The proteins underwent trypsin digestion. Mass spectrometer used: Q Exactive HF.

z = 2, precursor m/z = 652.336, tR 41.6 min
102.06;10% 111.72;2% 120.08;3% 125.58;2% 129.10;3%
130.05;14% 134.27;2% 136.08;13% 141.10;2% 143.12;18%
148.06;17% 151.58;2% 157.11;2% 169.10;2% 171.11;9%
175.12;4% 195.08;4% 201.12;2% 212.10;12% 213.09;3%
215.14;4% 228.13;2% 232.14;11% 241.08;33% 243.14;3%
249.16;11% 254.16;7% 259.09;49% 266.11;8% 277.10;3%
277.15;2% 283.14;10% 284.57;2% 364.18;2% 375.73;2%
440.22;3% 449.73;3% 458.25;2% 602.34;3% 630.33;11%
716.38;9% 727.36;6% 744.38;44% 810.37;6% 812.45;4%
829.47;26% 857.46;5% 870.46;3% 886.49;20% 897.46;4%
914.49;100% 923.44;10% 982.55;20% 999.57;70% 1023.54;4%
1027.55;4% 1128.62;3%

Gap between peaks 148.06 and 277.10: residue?
Delta = 129.04; match: glutamate (E) (residue mass 129.04).

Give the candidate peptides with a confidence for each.
RPFTQNLGLEE
Match confidence: 0.99

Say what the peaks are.
102.06 → immonium E
120.08 → immonium F
130.05 → y1-H2O
143.12 → int LG-CO
148.06 → y1
171.11 → int LG
215.14 → int LE-CO
228.13 → int NL
243.14 → int LE
254.16 → b2
259.09 → y2-H2O
277.10 → y2
364.18 → b6-NH3++
602.34 → a5
630.33 → b5
716.38 → a6
727.36 → b6-NH3
744.38 → b6
829.47 → a7
857.46 → b7
886.49 → a8
897.46 → b8-NH3
914.49 → b8
999.57 → a9
1027.55 → b9

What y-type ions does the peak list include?
y1 and y2.